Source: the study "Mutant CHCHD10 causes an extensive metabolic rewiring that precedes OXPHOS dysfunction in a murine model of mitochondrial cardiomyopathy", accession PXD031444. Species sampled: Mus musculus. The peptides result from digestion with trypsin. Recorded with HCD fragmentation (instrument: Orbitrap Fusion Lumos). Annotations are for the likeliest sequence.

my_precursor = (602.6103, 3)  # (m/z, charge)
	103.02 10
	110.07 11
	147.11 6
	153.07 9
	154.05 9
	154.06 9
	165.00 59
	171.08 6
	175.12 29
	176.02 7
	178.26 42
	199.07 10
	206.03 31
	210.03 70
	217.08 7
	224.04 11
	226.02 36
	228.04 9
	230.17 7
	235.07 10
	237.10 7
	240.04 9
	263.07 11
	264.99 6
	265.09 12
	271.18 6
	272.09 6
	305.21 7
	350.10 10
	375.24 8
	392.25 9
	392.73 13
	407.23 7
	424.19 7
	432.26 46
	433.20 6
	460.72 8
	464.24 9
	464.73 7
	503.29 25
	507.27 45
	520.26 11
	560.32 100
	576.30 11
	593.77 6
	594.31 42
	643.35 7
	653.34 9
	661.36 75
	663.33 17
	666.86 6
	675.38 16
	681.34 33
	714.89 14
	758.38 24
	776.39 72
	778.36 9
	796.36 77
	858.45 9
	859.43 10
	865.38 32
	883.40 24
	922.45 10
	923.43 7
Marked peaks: y6 at 560.32, b5 at 796.36, y7 at 661.36, y8 at 776.39, y4 at 432.26, b2 at 507.27, b3 at 594.31, b4 at 681.34, b6-H2O at 865.38, y1 at 175.12, y5 at 503.29, b6 at 883.40, y8-H2O at 758.38, b4-H2O at 663.33, M[Oxidation]D internal at 263.07, b3-H2O at 576.30, DT-H2O internal at 199.07, DSM[Oxidation] internal at 350.10, y9-CH4SO at 859.43, SM[Oxidation] internal at 235.07, a4 at 653.34, b1 at 392.25, b5-H2O at 778.36, y3 at 375.24, DT internal at 217.08, y7-H2O at 643.35, y9 at 923.43, tag ion at 305.21, y2-NH3 at 271.18
Interpretation: [TMTpro]-SDSSDSM[Oxidation]DTGAGSIR (0.99)
Mods: a TMTpro tag on the N-terminus and oxidation on M7
Calculated mass: 1804.8070 Da
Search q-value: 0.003
Protein match: ATPase inhibitor, mitochondrial (Atp5if1, O35143)
Protein's organism: Mus musculus
Precursor neutral mass: 1804.809 Da
Termini: one end was not made by the enzyme